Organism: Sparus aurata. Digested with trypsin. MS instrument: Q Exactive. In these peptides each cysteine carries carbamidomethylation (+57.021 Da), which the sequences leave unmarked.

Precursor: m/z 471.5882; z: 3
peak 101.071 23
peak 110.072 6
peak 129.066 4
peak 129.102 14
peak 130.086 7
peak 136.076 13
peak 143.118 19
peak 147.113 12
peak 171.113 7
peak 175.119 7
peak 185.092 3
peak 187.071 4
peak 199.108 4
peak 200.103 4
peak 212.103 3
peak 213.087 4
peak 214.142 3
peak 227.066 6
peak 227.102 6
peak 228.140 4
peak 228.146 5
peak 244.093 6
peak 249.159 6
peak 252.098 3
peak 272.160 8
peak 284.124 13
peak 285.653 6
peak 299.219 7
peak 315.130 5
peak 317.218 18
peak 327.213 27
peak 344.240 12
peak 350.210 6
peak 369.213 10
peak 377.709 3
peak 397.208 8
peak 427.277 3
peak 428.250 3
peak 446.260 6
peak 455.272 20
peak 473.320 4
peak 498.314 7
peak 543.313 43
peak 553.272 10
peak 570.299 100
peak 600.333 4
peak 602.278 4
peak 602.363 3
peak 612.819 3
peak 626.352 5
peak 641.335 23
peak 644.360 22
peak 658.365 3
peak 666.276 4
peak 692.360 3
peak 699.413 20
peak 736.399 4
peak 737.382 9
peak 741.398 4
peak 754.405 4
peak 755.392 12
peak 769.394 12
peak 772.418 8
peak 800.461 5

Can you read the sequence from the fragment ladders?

Precursor at m/z 471.5882 and 3+, hence neutral mass 1411.743 Da.

y ladder, read from the C-terminal end, beginning with water plus a proton (19.018):
y1 147.113: +128.095 = K
y3 317.218: +170.105 = a gap consistent with A + V, or G + L/I
y4 446.260: +129.042 = E
y5 543.313: +97.053 = P
y6 644.360: +101.047 = T
y7 772.418: +128.058 = Q
Final y -> MH+: 640.33 = a stretch that the mass alone does not identify

b series, read from the N-terminus, starting from a proton (1.007):
b2 228.146: +227.139 = a gap consistent with A + R, or L/I + N, or Q + V
b3 327.213: +99.067 = V
b4 455.272: +128.059 = Q
b5 570.299: +115.027 = D
b6 641.335: +71.036 = A
b7 769.394: +128.059 = Q

Sequence with mass gaps: [227.139]VQDAQTPE[170.105]K.

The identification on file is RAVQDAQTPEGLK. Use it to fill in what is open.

RA weighs 227.138, for the gap of 227.139.
GL weighs 170.106, for the gap of 170.105.
Whole peptide: calculated 1411.742 Da, measured 1411.743.

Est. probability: 99%
Ions assigned:
- b5, 570.299
- y5, 543.313
- b3, 327.213
- imm. Q, 101.071
- b6, 641.335
- y6, 644.360
- b4, 455.272
- int. AV-CO, 143.118
- y3, 317.218
- y1-H2O, 129.102
- int. PEG, 284.124
- b7, 769.394
- y1, 147.113
- y7-NH3, 755.392
- b5-NH3, 553.272
- y5++, 272.160
- int. PEGL, 397.208
- y7, 772.418
- y1-NH3, 130.086
- a3, 299.219
- int. AV, 171.113
- int. QD, 244.093
- int. PE, 227.102
- b5++, 285.653
- y4, 446.260
- b2, 228.146
- y6-H2O, 626.352
- int. QDA, 315.130
- a7, 741.398
- b4++, 228.140
- y7-H2O, 754.405
- int. DA, 187.071
- int. AQ, 200.103
- int. TP, 199.108
- a4, 427.277
- y7-H2O++, 377.709
- y4-H2O, 428.250